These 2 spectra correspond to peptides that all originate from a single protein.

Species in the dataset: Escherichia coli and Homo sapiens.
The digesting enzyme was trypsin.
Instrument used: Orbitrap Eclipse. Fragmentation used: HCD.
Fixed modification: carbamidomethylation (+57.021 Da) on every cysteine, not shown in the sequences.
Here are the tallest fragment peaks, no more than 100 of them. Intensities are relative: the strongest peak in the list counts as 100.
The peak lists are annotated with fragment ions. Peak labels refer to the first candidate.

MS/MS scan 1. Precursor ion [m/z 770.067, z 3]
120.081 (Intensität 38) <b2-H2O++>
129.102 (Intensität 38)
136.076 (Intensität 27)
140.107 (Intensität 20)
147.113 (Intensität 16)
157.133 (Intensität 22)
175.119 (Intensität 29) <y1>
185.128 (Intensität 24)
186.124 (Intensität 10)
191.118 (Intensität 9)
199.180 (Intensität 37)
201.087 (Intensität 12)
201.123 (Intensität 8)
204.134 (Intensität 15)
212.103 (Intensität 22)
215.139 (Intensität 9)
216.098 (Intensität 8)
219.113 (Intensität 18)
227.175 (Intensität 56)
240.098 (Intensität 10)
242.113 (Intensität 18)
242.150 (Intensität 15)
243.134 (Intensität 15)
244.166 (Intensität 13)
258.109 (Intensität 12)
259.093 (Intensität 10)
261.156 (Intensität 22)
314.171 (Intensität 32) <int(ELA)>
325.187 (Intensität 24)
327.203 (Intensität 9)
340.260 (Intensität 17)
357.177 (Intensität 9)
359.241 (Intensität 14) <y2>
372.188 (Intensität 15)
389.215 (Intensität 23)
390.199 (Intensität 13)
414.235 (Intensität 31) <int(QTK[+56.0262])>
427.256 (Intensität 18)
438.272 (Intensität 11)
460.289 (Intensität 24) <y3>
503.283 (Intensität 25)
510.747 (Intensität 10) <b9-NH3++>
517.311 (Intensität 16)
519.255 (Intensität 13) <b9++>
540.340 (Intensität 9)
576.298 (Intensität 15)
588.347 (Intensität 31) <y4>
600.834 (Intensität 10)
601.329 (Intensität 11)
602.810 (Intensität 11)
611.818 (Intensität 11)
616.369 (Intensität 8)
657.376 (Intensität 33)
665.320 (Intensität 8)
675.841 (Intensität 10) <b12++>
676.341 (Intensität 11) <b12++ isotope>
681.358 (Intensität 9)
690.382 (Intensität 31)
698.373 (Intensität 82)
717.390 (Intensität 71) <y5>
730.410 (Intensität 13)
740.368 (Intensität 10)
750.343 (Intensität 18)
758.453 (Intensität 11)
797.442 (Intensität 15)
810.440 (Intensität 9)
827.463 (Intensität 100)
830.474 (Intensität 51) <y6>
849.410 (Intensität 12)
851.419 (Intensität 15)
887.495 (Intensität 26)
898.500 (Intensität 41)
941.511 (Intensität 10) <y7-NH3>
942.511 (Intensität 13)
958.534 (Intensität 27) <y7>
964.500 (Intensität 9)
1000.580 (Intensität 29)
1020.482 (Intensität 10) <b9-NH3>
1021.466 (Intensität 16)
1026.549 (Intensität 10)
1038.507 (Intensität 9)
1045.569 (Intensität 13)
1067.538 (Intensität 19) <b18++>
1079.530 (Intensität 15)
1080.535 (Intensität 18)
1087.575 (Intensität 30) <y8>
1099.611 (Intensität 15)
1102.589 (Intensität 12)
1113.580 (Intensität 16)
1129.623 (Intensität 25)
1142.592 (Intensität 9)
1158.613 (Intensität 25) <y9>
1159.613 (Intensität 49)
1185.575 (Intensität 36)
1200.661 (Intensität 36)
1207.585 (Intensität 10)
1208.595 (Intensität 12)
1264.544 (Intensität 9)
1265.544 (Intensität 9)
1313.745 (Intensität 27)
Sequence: QKHSQAVEELAEQLEQTK[+56.0262]R
Posterior probability: 0.90
Competing matches: none

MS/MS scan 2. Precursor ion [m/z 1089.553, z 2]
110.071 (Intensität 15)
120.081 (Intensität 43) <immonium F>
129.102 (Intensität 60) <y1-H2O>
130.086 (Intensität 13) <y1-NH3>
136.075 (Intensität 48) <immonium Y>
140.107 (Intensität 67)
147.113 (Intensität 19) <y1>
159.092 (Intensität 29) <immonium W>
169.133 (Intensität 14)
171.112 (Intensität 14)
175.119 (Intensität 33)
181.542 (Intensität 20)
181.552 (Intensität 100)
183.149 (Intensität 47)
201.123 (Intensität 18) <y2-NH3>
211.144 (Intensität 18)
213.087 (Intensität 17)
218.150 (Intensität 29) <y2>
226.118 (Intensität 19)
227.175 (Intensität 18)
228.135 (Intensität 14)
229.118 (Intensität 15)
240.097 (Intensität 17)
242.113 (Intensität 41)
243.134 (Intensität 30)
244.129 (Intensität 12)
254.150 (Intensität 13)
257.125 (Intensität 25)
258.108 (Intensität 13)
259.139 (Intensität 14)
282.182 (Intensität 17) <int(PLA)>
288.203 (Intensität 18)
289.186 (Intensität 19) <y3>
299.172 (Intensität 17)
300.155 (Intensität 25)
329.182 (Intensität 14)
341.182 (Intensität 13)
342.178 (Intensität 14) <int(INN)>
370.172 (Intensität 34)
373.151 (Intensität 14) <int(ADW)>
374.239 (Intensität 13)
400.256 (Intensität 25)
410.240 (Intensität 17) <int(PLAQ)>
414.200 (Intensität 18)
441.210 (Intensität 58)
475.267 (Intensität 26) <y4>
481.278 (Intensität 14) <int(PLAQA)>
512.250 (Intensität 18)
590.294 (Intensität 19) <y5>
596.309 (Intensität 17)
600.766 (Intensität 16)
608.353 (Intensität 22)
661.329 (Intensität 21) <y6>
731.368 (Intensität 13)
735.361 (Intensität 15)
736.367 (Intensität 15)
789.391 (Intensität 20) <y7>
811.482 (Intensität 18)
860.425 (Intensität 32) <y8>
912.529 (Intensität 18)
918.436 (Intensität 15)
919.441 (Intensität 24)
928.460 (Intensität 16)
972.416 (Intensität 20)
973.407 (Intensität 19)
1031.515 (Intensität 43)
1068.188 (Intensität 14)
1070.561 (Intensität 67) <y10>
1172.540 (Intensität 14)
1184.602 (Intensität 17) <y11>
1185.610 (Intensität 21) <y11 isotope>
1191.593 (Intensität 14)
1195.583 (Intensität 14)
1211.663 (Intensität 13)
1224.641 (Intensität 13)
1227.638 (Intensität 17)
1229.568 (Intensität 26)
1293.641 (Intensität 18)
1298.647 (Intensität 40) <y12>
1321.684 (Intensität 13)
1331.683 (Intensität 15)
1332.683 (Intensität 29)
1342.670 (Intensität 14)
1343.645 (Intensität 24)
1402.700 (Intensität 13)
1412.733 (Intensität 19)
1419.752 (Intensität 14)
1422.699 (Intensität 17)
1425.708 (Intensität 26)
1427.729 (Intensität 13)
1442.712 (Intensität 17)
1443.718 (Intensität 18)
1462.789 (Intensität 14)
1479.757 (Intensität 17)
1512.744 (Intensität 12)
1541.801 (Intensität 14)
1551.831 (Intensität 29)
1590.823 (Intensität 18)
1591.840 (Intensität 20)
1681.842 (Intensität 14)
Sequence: YVDKNFINNPLAQADWAAK
Posterior probability: 0.99
Competing matches: none

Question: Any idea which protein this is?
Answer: Myosin-9 (MYH9, P35579, Homo sapiens).